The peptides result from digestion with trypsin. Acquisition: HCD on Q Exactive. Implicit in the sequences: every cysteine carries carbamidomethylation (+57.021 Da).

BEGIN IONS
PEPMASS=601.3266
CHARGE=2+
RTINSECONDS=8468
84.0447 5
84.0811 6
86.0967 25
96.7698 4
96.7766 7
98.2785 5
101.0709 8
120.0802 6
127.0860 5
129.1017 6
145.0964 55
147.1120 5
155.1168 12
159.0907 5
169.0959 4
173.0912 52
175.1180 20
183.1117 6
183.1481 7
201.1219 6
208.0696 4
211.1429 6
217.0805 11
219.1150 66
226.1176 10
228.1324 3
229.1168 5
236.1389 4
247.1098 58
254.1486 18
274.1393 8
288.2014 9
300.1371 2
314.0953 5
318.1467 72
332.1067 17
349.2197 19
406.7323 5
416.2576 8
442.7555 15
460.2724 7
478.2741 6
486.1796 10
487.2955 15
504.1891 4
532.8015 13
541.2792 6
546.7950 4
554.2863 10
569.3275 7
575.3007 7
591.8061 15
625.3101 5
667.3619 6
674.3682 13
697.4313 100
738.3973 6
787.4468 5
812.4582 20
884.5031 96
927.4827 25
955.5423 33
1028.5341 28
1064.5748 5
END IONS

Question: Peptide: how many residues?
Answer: 11 residues.

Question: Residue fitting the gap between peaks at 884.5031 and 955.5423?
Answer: The match is alanine (A): gap 71.0392, residue mass 71.0371.

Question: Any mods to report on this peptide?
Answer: Yes, it carries oxidation on M1.

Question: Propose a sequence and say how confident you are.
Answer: M(+15.99)VAPIVDEIAK
Probability correct: 0.99

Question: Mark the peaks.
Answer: 84.04 immonium E-H2O, 84.08 immonium K-NH3, 86.10 immonium L/I, 129.10 y1-H2O, 147.11 y1, 169.10 int AP, 183.11 b2-CH4SO, 183.15 int PI-CO, 201.12 y2-NH3, 211.14 int PI, 219.12 a2, 247.11 b2, 254.15 b3-CH4SO, 300.14 b3-H2O, 318.15 b3, 442.76 y8^2, 460.27 y4, 478.27 y9^2, 569.33 p-CH4SO^2, 575.30 y5, 667.36 int PIVDEI, 674.37 y6, 787.45 y7, 884.50 y8, 955.54 y9

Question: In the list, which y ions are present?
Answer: y1, y4, y5, y6, y7, y8 and y9.

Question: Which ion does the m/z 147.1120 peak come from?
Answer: The ion y1 gives the peak at m/z 147.1120; it corresponds to the last residue (K), charge 1+.

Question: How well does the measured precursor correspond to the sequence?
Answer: Referenced to the computed m/z of 601.3285, the error is -3.1 ppm.

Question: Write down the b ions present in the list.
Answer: b2 and b3.